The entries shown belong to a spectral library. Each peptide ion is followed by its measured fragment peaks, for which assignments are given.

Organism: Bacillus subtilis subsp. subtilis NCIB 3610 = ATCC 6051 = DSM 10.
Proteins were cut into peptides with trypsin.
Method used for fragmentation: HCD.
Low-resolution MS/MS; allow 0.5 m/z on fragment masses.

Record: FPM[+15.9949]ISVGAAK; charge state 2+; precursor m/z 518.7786
215.1	157	?
216.2	98	?
217.2	155	a2
218.3	133	?
226.1	55	?
233.2	124	?
234.2	93	?
245.1	163	b2
261.2	75	?
262.1	64	?
281.1	50	?
290.1	67	?
299.1	101	?
328.2	51	y4-H2O
332.3	67	?
338.1	48	?
346.1	79	?
349.3	61	?
358.3	67	?
359.2	50	?
362.2	49	?
363.2	74	?
364.9	64	?
385.2	48	?
392.2	71	b3
402.3	56	?
413.4	293	?
436.2	105	?
445.4	999	y5
486.9	184	?
489.7	63	?
501.2	121	?
502.2	67	?
508.3	60	?
510.2	69	?
513.2	106	?
532.3	184	y6
537.2	179	?
548.2	53	?
549.2	48	?
559.2	79	?
560.2	186	?
561.2	194	?
562.2	77	?
593.1	53	?
612.4	47	?
621.2	57	?
645.2	175	?
646.3	74	?
647.2	61	?
648.2	67	?
663.3	47	a6
673.2	77	?
674.3	115	?
675.3	89	?
692.2	110	?
700.3	160	?
728.3	116	?
747.3	49	?
792.4	144	y8
820.4	89	?
821.3	132	?
822.4	234	?
863.5	103	?
Confidence in the match: 99%

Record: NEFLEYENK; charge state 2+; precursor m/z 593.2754
215.1	313	?
216.1	305	?
218.2	211	?
226.1	665	b2-H2O
227.1	105	?
240.1	134	?
241.1	153	?
243.1	460	y2-H2O
244.1	360	?
252.1	108	?
261.1	306	y2
269.2	224	?
286.2	280	?
297.2	143	?
312.2	152	?
319.2	396	?
337.1	102	?
354.1	112	?
355.2	136	?
369.2	212	?
371.2	98	?
372.2	210	?
377.1	118	?
390.2	127	y3
391.2	232	b3
408.2	123	?
415.2	110	?
426.2	108	?
500.2	323	?
507.5	192	?
511.2	100	?
529.2	999	?
530.3	102	?
553.2	209	y4
554.2	116	?
565.0	127	?
575.2	103	?
576.1	100	?
584.3	102	precursor-H2O(2+)
629.1	308	?
643.3	421	?
664.2	98	y5-H2O
682.2	179	y5
753.3	99	?
754.3	356	?
760.2	518	?
761.2	177	?
771.2	581	?
772.4	153	?
795.3	235	y6
796.4	99	?
882.3	166	?
889.3	613	?
890.4	140	?
900.4	754	?
901.4	212	?
942.4	227	y7
943.4	131	y7 M+1
960.3	496	?
961.4	180	?
1013.4	478	?
1014.5	283	?
1031.4	467	?
1032.5	160	?
Confidence in the match: 99%

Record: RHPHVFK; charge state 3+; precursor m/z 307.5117
207.1	282	?
208.1	47	?
209.1	164	?
210.6	395	?
214.1	48	?
216.1	67	?
219.2	121	?
224.8	92	?
226.2	62	?
227.1	48	?
232.1	100	?
233.2	97	?
235.1	449	?
236.1	88	?
237.1	148	?
238.2	57	?
241.9	72	?
242.7	97	?
246.1	82	?
249.1	135	?
250.9	999	?
252.4	54	?
253.1	56	?
254.2	61	?
255.1	95	?
255.8	106	?
260.8	47	?
263.1	79	?
265.0	622	b4(2+)
266.1	201	?
271.3	55	?
272.2	395	?
277.1	89	?
281.1	54	?
284.4	83	?
288.2	130	?
289.1	47	?
290.3	188	?
294.4	709	y2 or b2
299.0	50	?
300.3	91	?
302.0	118	?
314.2	155	y5(2+) or b5(2+)
321.8	52	?
324.8	49	?
334.2	48	?
337.0	48	?
366.1	98	?
370.3	50	?
371.1	304	?
387.2	74	?
388.2	138	?
393.1	54	?
448.3	47	?
458.2	65	?
474.1	80	?
483.3	48	?
484.2	184	?
500.2	85	?
501.2	257	?
515.2	68	?
528.2	236	b4
529.1	62	b4 M+1
530.1	105	?
Confidence in the match: 95%

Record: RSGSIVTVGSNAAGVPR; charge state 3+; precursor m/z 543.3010
201.1	118	?
217.1	242	?
241.2	99	?
244.1	95	b2
245.1	205	?
255.1	255	y2-NH3
256.0	112	?
257.1	100	?
258.2	121	?
272.2	553	y2
285.2	111	?
342.4	439	?
351.3	256	b7(2+)
371.1	155	y3
377.8	133	?
380.1	105	?
384.2	97	?
386.4	106	y8(2+)
388.3	140	?
391.9	249	?
396.1	100	?
401.0	106	?
413.2	114	?
414.2	128	?
421.7	228	?
428.3	874	y4
429.2	276	?
430.1	222	?
473.2	176	a5 or b10(2+)
499.2	999	y5
500.2	193	y5 M+1
501.2	594	b5
502.1	144	b5 M+1
507.0	107	?
515.1	171	?
525.2	455	?
526.2	159	?
534.5	136	?
556.6	153	?
565.4	426	b12(2+)
570.3	476	y6
572.3	215	a6
600.2	665	b6
601.2	133	b6 M+1
657.3	204	?
673.3	159	a7
683.2	637	?
684.3	410	y7
701.2	635	b7
702.3	150	b7 M+1
754.2	153	?
771.3	227	y8
772.4	202	?
800.4	239	b8
801.5	94	b8 M+1
810.3	125	?
811.4	297	y9-NH3
828.4	871	y9
829.4	277	y9 M+1
842.3	219	?
857.4	166	b9
926.4	94	b10-H2O
927.4	170	y10
1028.5	111	y11
Confidence in the match: 99%

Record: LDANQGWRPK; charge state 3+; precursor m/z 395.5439
201.1	219	?
209.1	62	?
215.1	287	?
218.2	117	?
221.1	75	?
225.2	94	?
226.1	190	y2-H2O
229.1	248	b2
230.2	70	?
243.1	166	?
244.1	385	y2
248.1	88	?
249.1	74	?
272.2	93	?
283.1	180	?
300.2	112	b3 or b6(2+)
301.1	131	?
313.2	72	?
318.1	107	?
322.2	78	y5(2+)
326.1	67	?
331.1	74	?
343.2	88	?
354.2	64	?
363.9	112	?
368.4	73	?
371.2	63	?
377.6	581	?
382.2	76	y3-H2O
383.2	67	?
386.1	102	y6(2+) or a4
387.0	72	?
400.2	399	y3
401.3	123	y3 M+1
417.5	178	?
425.9	459	?
435.1	124	?
440.3	73	?
443.5	260	y7(2+)
470.4	176	?
474.2	96	?
478.7	205	y8(2+)
479.3	83	?
484.6	81	?
511.1	76	?
515.3	148	?
517.2	111	?
527.9	272	?
536.5	517	y9(2+)
586.2	243	y4
587.3	106	y4 M+1
626.2	105	?
629.2	74	?
643.2	999	y5
644.3	324	y5 M+1
677.2	73	?
754.3	189	?
755.3	69	?
771.3	317	y6
772.4	135	y6 M+1
828.3	84	?
868.4	108	?
885.4	135	y7
886.4	68	y7 M+1
Confidence in the match: 99%

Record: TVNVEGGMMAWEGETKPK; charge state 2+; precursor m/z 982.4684
201.1	284	b2
214.2	353	?
226.2	106	y2-H2O
230.2	98	?
244.2	452	y2
297.1	47	b3-H2O
313.2	44	?
314.6	66	?
315.2	999	b3
316.2	157	?
326.3	37	?
341.1	75	?
343.1	127	?
369.1	49	?
372.3	145	y3
373.1	42	y3 M+1
381.1	43	?
386.2	157	a4
387.2	38	?
396.2	48	b4-H2O
398.1	72	?
399.2	63	?
414.2	241	b4
415.1	39	b4 M+1
426.2	61	?
444.3	62	?
452.1	38	?
473.2	142	y4
474.3	43	y4 M+1
498.0	37	?
501.2	38	?
525.2	66	b5-H2O
526.1	54	?
527.2	49	?
543.2	72	b5
545.2	61	?
559.1	58	?
577.1	55	?
582.2	40	b6-H2O
588.0	38	?
602.2	39	y5
639.0	76	?
657.2	39	b7
659.3	252	y6
660.4	47	y6 M+1
711.4	56	y13(2+)
731.3	70	?
763.2	49	?
770.3	48	?
771.3	50	?
775.9	85	y14(2+)
788.3	226	b8 or y7
789.3	42	?
802.3	41	?
825.3	55	?
830.1	48	?
882.5	232	y16(2+)
974.3	320	?
975.5	78	?
1045.5	247	y9
1046.5	79	y9 M+1
1176.5	229	y10 or b11
1177.4	118	?
1178.3	44	?
Confidence in the match: 99%